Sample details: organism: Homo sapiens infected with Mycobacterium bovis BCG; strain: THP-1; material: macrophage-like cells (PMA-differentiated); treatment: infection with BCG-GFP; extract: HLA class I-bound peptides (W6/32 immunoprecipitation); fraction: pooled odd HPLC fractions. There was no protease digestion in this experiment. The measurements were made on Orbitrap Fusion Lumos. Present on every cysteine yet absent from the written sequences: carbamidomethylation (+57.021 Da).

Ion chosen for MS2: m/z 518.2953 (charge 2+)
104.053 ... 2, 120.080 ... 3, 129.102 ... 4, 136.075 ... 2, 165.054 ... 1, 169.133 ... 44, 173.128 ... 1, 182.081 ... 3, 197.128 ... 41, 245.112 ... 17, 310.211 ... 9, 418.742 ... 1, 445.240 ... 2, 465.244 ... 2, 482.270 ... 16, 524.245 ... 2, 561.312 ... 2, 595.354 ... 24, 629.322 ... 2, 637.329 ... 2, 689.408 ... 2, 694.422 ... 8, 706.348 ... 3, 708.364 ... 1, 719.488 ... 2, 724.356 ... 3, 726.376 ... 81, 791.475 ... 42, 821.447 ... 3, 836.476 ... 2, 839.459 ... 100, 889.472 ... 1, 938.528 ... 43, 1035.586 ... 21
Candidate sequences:
- PVLPRLDPE - 99%
Modifications: none
Elemental formula: C47H78N12O14
Monoisotopic mass: 1034.5760 Da
Mass error: +0.0 ppm
Share of listed intensity explained: 85%
Bond coverage: 5 of 8
Source protein: SOSS complex subunit C (INIP, Q9NRY2)
Position in protein: 96-104
Order taken from the database: R5-D7, P8-E9
Interpreted peaks:
- 169.133: a(2)
- 197.128: b(2)
- 245.112: y(2)
- 310.211: b(3)
- 482.270: internal PRLD
- 629.322: y(5)
- 708.364: y(6)-H2O
- 726.376: y(6)
- 791.475: b(7)
- 821.447: y(7)-H2O
- 839.459: y(7)
- 938.528: y(8)
- 1035.586: p